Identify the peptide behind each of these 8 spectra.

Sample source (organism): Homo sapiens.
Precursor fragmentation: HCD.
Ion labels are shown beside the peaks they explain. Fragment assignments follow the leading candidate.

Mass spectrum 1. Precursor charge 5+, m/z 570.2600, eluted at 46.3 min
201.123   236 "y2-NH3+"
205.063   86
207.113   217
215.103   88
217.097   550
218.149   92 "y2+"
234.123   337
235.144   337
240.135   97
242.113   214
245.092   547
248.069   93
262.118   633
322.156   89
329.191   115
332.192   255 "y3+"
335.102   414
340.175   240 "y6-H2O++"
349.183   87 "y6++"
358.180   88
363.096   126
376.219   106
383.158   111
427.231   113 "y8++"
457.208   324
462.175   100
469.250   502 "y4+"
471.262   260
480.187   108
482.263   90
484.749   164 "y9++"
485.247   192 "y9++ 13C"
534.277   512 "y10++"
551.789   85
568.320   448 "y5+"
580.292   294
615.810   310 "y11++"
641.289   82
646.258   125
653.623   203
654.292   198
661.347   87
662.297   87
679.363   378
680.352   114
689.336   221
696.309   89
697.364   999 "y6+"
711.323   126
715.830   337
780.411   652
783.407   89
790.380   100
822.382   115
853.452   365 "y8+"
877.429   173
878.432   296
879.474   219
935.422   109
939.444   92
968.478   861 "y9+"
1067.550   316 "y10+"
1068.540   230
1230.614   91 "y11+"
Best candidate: (+43.01)-DVSQEDPEVQFNWYVDGVEVHNAK
Chance of being right: 90%

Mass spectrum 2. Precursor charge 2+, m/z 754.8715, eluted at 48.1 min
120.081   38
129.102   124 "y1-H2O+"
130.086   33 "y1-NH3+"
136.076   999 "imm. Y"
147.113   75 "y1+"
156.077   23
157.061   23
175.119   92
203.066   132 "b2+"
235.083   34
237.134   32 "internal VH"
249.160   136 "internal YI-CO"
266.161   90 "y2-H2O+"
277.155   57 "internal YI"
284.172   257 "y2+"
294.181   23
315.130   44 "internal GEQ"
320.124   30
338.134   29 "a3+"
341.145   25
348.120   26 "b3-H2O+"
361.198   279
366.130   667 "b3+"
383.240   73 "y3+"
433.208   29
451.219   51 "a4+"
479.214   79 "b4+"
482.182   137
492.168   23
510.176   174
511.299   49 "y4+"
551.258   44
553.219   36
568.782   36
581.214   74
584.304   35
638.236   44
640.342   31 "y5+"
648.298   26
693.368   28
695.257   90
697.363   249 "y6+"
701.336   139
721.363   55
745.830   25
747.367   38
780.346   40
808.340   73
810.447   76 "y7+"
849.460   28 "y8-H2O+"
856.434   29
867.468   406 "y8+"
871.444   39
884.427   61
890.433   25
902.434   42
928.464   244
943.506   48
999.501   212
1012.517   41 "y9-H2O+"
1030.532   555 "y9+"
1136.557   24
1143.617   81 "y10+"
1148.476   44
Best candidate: SDYIYGIGEQVHK
Chance of being right: 99%

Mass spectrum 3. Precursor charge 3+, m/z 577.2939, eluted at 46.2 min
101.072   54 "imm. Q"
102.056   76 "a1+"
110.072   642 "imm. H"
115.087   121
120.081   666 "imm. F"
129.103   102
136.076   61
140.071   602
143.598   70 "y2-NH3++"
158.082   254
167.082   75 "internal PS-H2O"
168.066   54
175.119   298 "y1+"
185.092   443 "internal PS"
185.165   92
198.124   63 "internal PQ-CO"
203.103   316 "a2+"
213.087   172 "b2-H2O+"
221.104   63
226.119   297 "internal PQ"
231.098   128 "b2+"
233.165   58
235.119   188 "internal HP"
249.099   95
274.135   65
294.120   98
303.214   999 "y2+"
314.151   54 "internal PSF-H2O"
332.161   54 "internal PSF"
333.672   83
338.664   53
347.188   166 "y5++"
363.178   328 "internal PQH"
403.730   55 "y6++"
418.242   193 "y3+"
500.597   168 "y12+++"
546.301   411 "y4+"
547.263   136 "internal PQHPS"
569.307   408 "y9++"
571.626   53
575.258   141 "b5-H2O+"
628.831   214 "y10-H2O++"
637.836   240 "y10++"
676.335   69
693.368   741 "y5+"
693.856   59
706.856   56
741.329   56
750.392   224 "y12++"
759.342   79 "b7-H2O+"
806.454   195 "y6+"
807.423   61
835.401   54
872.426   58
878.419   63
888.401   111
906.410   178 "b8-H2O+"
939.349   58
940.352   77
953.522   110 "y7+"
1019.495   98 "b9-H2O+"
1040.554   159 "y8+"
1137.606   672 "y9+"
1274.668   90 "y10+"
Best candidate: Q(+0.98)TPQHPSFLFQDKR
Chance of being right: 99%

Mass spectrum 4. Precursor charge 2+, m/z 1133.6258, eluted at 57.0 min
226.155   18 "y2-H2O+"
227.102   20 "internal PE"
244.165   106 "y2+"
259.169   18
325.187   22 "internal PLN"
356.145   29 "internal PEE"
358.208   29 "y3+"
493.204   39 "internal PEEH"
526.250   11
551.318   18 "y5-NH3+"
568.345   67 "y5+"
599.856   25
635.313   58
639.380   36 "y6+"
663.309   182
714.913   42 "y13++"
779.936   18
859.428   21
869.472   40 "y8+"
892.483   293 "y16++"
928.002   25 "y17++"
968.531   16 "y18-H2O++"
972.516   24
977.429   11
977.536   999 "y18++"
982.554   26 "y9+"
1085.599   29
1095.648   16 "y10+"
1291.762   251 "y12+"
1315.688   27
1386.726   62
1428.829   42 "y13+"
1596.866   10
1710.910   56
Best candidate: (+43.01)-LRVAPEEHPVLLTEAPLNPK
Chance of being right: 90%

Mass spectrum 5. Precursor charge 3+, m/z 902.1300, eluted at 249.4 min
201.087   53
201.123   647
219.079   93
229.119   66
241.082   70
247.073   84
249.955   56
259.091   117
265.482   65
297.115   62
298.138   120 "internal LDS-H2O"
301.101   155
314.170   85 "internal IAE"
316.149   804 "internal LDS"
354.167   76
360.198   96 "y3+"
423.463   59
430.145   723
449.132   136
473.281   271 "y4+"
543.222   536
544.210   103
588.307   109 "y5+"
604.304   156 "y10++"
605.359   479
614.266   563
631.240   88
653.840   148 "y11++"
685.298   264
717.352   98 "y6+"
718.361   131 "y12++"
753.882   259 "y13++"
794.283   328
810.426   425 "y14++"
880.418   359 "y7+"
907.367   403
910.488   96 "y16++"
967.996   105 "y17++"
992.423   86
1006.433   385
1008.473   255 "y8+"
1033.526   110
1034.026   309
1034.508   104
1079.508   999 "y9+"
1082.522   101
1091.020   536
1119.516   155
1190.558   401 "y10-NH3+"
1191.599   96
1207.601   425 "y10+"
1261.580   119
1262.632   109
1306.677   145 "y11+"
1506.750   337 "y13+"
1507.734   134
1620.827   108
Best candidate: (+43.01)-NRNLDLDSIIAEVKAQYEDIANR via the M+1 peak
Chance of being right: 90%

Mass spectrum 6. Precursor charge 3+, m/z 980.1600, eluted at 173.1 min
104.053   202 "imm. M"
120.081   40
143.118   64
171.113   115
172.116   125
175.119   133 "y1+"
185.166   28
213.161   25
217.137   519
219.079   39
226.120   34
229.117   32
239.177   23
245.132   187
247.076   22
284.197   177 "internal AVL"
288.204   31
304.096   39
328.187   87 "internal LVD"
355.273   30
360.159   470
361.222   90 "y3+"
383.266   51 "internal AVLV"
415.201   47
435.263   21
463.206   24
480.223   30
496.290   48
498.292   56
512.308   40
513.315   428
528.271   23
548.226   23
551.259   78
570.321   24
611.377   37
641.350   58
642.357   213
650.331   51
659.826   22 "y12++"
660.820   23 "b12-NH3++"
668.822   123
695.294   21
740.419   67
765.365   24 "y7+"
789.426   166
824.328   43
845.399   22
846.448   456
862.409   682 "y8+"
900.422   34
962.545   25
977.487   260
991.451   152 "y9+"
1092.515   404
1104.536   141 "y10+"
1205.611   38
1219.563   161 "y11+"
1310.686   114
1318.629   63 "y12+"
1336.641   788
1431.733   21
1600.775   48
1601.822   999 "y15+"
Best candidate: YN(+0.98)EATGGKYVPRAVLVDLEPGTMDSVR
Chance of being right: 85%
Other possibilities: something unlisted (confidence 15%)

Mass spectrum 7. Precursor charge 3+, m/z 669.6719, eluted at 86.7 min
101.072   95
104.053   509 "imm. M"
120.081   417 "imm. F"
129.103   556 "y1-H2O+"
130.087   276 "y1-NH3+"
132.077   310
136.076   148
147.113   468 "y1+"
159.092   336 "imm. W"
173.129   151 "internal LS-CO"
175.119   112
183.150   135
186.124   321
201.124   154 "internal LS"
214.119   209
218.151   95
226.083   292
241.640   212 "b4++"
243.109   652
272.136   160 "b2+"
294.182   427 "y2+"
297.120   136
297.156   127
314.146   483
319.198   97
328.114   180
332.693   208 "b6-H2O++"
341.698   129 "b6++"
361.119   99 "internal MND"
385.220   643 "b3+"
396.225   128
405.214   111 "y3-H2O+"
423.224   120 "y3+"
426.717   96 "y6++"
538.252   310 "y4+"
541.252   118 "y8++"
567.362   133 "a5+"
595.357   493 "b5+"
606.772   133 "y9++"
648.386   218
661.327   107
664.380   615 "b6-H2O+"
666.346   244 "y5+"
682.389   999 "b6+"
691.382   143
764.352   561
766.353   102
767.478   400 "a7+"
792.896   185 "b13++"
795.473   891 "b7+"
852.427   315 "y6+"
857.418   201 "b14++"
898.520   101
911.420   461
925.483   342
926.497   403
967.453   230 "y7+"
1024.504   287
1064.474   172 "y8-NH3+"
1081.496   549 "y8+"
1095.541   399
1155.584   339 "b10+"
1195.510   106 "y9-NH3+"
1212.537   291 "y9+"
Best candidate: RDIPLSLMNDWKDEFK
Chance of being right: 99%

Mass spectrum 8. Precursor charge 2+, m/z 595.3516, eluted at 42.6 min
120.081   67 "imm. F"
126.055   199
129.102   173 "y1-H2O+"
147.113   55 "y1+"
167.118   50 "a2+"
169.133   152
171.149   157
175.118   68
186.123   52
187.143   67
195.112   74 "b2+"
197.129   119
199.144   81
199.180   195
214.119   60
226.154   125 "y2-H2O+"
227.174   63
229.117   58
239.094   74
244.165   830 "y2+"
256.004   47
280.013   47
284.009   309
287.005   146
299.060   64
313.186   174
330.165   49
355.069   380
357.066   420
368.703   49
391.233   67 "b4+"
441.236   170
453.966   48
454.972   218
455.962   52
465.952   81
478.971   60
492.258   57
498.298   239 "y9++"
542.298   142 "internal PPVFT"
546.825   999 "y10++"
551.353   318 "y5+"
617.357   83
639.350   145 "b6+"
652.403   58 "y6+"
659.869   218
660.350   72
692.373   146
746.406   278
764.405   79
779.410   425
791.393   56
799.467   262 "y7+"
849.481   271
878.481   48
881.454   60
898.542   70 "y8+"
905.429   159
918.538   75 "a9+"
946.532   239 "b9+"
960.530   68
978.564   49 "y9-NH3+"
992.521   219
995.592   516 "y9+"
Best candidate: PPPVFTPPLPK
Chance of being right: 99%